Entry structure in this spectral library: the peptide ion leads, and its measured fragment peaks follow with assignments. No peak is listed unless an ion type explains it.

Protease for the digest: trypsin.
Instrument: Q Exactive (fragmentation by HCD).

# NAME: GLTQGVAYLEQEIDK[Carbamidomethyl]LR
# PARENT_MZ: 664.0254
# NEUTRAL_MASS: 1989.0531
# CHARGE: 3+
Peak: 143.1177 / 83 a2
Peak: 171.1125 / 54 b2
Peak: 175.1189 / 41 y1
Peak: 187.1428 / 16 int. LT-CO
Peak: 215.1389 / 24 int. LT
Peak: 228.1336 / 21 int. GVA
Peak: 230.1132 / 50 int. TQ
Peak: 254.1488 / 18 b3-H2O
Peak: 271.1756 / 17 y2-NH3
Peak: 272.1591 / 24 b3
Peak: 288.2020 / 19 y2
Peak: 471.2615 / 18 y7-NH3^2+
Peak: 473.3196 / 24 y3
Peak: 588.3486 / 38 y4
Peak: 600.8344 / 23 y9^2+
Peak: 658.0226 / 16 prec-H2O^3+
Peak: 682.3645 / 33 y10^2+
Peak: 701.4327 / 41 y5
Peak: 717.8819 / 57 y11^2+
Peak: 767.4185 / 16 y12^2+
Peak: 772.3992 / 23 b8-H2O
Peak: 790.4199 / 17 b8
Peak: 795.9264 / 100 y13^2+
Peak: 830.4738 / 38 y6
Peak: 851.4512 / 32 y14-NH3^2+
Peak: 859.9534 / 21 y14^2+
Peak: 910.4850 / 30 y15^2+
Peak: 941.5094 / 21 y7-NH3
Peak: 958.5323 / 39 y7
Peak: 1087.5736 / 57 y8
Peak: 1200.6593 / 35 y9
Peak: 1363.7263 / 20 y10
Peak: 1434.7605 / 16 y11
Assignment confidence: 0.90